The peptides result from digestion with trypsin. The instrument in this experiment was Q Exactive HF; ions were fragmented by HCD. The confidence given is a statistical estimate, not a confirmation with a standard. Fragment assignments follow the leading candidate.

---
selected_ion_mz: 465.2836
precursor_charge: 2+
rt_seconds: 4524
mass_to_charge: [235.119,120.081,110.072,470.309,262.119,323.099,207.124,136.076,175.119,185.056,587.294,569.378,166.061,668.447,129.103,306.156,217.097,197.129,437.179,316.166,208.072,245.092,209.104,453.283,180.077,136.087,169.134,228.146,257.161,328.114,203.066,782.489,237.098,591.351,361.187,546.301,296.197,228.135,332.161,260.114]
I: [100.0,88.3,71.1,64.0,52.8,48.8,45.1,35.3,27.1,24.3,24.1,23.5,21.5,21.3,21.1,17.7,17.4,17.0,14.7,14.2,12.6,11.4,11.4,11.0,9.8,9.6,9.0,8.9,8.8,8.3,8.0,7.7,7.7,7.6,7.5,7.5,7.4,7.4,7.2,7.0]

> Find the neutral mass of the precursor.
M = (m/z − 1.00728) × 2 = 928.553 Da.

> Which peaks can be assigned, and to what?
- imm(F), 120.08
- y1, 175.12
- b2-NH3, 245.09
- y2-NH3, 257.16
- b2, 262.12
- int VVP, 296.20
- b3, 361.19
- y4-NH3, 453.28
- y4, 470.31
- y5, 569.38
- y6, 668.45
- y7, 782.49

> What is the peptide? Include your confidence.
FNVVPVVR [99%]

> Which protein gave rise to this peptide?
Protein mab-21-like 4 (Mab21l4, Q8CEZ4), residues 204 to 211.

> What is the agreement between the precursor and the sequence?
Calculated m/z: 465.2820; error: +3.5 ppm.